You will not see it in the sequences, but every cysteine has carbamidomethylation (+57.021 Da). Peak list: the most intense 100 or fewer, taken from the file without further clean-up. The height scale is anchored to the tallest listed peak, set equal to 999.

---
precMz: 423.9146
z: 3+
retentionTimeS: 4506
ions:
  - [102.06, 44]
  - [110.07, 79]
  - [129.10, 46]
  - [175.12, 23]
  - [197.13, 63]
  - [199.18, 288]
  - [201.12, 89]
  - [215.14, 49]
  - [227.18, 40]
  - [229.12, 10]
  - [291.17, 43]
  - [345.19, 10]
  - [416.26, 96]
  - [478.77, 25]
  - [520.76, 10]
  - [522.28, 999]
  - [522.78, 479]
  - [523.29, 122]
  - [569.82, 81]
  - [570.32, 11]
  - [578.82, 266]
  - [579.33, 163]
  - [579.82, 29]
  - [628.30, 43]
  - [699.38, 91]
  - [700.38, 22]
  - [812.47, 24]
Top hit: LLSTRPADAIGR
How sure: 99%
Modifications: none; Chemical formula: C54H96N18O17; Precursor error: +1.5 ppm; Organism: Pseudomonas putida; Precursor neutral mass: 1268.722 Da
Labelled peaks: 175.12 y1, 199.18 a2, 201.12 internal LS, 227.18 b2, 345.19 internal STR, 416.26 y4, 478.77 y9++, 522.28 y10++, 522.78 y10++ 13C, 523.29 y10++ 13C2, 569.82 y11-H2O++, 570.32 y11-H2O++ 13C, 578.82 y11++, 579.33 y11++ 13C, 579.82 y11++ 13C2, 699.38 y7, 700.38 y7 13C

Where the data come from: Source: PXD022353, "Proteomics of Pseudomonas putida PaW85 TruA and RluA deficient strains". The sample was prepared from Pseudomonas putida KT2440. Recorded for this sample: strain: PaW85 (KT2440 isogenic); material: whole cells; genotype: wild type; medium: M9 glucose + casamino acids; time: mid-log phase. For digestion, trypsin was used. Run on LTQ Orbitrap XL.